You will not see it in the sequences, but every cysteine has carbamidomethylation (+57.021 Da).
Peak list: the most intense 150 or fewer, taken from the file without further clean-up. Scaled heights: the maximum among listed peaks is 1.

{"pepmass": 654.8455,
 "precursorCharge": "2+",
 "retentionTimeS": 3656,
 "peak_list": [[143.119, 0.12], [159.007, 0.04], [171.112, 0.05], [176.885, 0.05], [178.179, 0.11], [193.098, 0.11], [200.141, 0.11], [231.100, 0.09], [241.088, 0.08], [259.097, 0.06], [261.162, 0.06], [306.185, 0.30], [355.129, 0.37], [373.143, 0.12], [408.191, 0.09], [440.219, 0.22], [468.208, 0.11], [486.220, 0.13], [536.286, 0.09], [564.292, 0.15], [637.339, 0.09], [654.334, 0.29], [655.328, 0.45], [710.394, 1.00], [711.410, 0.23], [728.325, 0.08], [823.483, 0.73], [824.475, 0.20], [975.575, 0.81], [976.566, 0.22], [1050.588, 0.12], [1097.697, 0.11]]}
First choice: EENILPYFGVK (0.90)
Chemical formula: C62H93N13O18
Calculated mass: 1307.6762 Da
Mass error: +0.2 ppm
Matched intensity: 41%
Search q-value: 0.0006
Observed mass: 1307.676 Da
Order taken from the database: P6-K11
Marked peaks:
  231.100 a(2)
  241.088 b(2)-H2O
  259.097 b(2)
  355.129 b(3)-H2O
  373.143 b(3)
  468.208 b(4)-H2O
  486.220 b(4)
  710.394 y(6)
  823.483 y(7)
  1050.588 y(9)

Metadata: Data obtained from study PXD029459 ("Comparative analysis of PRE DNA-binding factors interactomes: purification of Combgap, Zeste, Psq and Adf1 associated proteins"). Sample source (organism): Drosophila melanogaster. The sample: strain: S2 cells; material: nuclear extract; extract: immunoprecipitation eluate. The peptides come from proteins digested with trypsin. Data were collected on Orbitrap Fusion Lumos.